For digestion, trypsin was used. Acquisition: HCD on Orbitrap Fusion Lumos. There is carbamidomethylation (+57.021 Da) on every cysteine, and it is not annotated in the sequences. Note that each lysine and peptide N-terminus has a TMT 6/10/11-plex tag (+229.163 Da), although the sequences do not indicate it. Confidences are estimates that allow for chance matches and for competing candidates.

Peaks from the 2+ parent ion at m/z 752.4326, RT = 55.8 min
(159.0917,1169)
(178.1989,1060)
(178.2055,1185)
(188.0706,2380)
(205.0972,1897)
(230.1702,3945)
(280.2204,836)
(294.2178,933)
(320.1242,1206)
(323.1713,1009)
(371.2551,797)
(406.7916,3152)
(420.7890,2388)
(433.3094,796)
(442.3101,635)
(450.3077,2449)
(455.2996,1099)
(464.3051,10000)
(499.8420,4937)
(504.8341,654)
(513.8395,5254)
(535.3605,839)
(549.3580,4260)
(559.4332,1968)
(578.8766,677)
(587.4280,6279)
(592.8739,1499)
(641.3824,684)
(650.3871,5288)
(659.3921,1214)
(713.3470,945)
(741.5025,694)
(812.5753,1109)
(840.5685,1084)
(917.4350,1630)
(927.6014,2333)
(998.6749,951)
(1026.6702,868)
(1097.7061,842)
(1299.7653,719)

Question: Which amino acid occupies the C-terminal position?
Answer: Tryptophan, symbol W.

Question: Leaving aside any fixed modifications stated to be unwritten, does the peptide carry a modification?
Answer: No.

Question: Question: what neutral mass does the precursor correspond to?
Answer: 1502.851 Da, calculated as (m/z − 1.00728) × 2.

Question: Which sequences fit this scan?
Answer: KPGVSVASDW
Posterior probability: 99%
Runners-up: -

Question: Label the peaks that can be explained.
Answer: 464.3051 = b5 2+, 587.4280 = b1, 650.3871 = b9 2+, 513.8395 = b6 2+, 549.3580 = b7 2+, 230.1702 = whole tag, 927.6014 = b5, 559.4332 = a1, 205.0972 = y1, 917.4350 = y9, 592.8739 = b8 2+, 320.1242 = y2, 159.0917 = imm. W, 812.5753 = a4, 455.2996 = b5-H2O 2+, 840.5685 = b4, 998.6749 = a6, 1026.6702 = b6, 1097.7061 = b7, 1299.7653 = b9, 741.5025 = b3, 641.3824 = b9-H2O 2+, 504.8341 = b6-H2O 2+

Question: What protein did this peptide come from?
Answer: Neutral alpha-glucosidase AB (Ganab, Q8BHN3), residues 930 to 939.